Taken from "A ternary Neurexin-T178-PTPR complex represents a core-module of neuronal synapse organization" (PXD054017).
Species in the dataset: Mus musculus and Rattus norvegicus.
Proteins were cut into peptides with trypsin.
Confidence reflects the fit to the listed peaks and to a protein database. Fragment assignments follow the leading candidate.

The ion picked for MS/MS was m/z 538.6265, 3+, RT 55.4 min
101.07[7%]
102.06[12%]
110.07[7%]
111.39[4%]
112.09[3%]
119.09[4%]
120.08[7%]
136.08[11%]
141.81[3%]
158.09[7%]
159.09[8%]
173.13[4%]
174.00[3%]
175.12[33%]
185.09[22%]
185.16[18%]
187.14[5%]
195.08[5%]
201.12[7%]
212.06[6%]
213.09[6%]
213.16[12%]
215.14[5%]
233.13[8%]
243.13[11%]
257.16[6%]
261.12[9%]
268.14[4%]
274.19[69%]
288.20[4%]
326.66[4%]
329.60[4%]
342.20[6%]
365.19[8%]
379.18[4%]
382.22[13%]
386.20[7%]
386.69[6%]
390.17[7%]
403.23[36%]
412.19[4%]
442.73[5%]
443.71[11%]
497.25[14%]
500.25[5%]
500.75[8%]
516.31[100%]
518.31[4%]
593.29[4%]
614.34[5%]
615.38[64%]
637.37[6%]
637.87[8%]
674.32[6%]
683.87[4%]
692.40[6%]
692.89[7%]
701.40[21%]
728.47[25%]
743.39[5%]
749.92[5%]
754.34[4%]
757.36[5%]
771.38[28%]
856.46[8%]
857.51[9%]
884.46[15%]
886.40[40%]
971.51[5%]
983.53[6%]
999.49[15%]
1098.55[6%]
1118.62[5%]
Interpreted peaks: 101.07 imm Q, 102.06 imm E, 112.09 imm R-NH3, 136.08 imm Y, 158.09 y1-NH3, 175.12 y1, 185.09 a2, 185.16 internal LV-CO, 195.08 b2-H2O, 213.09 b2, 213.16 internal LV, 215.14 internal EL-CO, 233.13 internal PY-CO, 243.13 internal EL, 257.16 y2-NH3, 261.12 internal PY, 274.19 y2, 342.20 internal ELV, 379.18 b6++, 382.22 internal PQR, 386.20 y3-NH3, 390.17 internal PYE, 403.23 y3, 443.71 b7++, 497.25 b4, 500.25 b8++, 516.31 y4, 615.38 y5, 637.37 y10++, 637.87 y10++ isotope, 692.40 y11-H2O++, 692.89 y11-NH3++, 701.40 y11++, 728.47 y6, 749.92 y12++, 757.36 b6, 771.38 internal PQRPYE, 857.51 y7, 886.40 b7, 999.49 b8, 1098.55 b9
Best hit: DPQRPYELVIEVR (0.99)
Calculated mass: 1612.8573 Da | Precursor error: +0.2 ppm | Intensity explained: 80% | Backbone bonds with an ion: 11 of 12 | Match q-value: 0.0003 | Residues whose order the peaks leave open: P5-Y6